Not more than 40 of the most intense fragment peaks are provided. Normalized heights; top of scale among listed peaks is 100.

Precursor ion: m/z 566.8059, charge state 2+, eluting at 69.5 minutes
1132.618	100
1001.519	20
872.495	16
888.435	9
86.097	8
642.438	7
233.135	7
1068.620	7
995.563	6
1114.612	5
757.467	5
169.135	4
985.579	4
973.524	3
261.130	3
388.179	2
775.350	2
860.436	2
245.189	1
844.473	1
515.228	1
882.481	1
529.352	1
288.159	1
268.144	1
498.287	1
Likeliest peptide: M[Oxidation]LDDQRLLL (prob. 99%)
Mods: oxidation on M1 | Molecular formula: C48H85N13O16S | Calculated monoisotopic mass: 1131.5958 Da | Matched intensity: 87% | Organism: Homo sapiens | Order not shown by the fragments: Q5-R6
Ion assignments: 245.189 is y2, 642.438 is y5, 757.467 is y6, 872.495 is y7, 985.579 is y8, 261.130 is b2, 775.350 is b6, 388.179 is b6++, 888.435 is b7, 1001.519 is b8, 233.135 is a2, 860.436 is a7, 973.524 is a8, 1132.618 is precursor, 515.228 is int(DDQR), 86.097 is imm(L/I)

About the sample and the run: Species sampled: Homo sapiens. No digest: the peptides were measured without adding a protease. Mass spectrometer: Orbitrap Fusion.